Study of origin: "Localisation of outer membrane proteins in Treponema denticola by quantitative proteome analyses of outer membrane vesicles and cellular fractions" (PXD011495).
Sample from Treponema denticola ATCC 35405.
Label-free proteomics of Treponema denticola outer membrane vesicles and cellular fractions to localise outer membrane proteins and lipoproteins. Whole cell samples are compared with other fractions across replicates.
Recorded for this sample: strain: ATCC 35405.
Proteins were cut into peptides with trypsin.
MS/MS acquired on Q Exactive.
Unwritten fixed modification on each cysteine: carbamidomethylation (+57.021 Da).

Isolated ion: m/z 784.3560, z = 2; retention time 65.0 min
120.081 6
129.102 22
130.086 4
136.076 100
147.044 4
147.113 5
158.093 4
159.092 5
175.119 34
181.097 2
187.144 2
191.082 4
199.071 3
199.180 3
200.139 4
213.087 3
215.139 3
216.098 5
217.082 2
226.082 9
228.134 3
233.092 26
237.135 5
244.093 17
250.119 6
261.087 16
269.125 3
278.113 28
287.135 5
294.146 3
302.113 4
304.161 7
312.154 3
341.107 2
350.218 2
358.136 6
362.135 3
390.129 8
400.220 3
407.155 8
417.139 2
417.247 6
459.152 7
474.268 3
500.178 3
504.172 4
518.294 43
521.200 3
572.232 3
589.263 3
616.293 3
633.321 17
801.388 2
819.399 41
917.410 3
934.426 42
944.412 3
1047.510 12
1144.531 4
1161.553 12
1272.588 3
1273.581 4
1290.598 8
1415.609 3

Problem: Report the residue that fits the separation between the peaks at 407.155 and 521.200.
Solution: Observed difference: 114.045. Matching residue: asparagine (N). Residue mass: 114.043.

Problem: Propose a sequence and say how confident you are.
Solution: YNENIDWDTLER [very high]

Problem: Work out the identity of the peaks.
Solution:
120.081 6 ?
129.102 22 ?
130.086 4 ?
136.076 100 Y immonium
147.044 4 ?
147.113 5 ?
158.093 4 y1-NH3+
159.092 5 W immonium
175.119 34 y1+
181.097 2 ?
187.144 2 internal TL-CO
191.082 4 ?
199.071 3 internal DT-H2O
199.180 3 ?
200.139 4 internal NI-CO
213.087 3 ?
215.139 3 internal TL
216.098 5 internal NE-CO
217.082 2 internal DT
226.082 9 internal NE-H2O
228.134 3 internal NI
233.092 26 ?
237.135 5 ?
244.093 17 internal NE
250.119 6 a2+
261.087 16 b2-NH3+
269.125 3 ?
278.113 28 b2+
287.135 5 y2-NH3+
294.146 3 ?
302.113 4 internal DW
304.161 7 y2+
312.154 3 ?
341.107 2 ?
350.218 2 ?
358.136 6 internal NEN
362.135 3 ?
390.129 8 b3-NH3+
400.220 3 y3-NH3+
407.155 8 b3+
417.139 2 internal DWD
417.247 6 y3+
459.152 7 ?
474.268 3 ?
500.178 3 ?
504.172 4 b4-NH3+
518.294 43 y4+
521.200 3 b4+
572.232 3 ?
589.263 3 ?
616.293 3 y5-NH3+
633.321 17 y5+
801.388 2 y6-H2O+
819.399 41 y6+
917.410 3 ?
934.426 42 y7+
944.412 3 ?
1047.510 12 y8+
1144.531 4 y9-NH3+
1161.553 12 y9+
1272.588 3 y10-H2O+
1273.581 4 y10-NH3+
1290.598 8 y10+
1415.609 3 ?

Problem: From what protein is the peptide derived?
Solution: HTH HARE-type domain-containing protein (TDE_1623, Q73M86), residues 262 to 273.

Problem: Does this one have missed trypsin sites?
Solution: Missed sites: 0.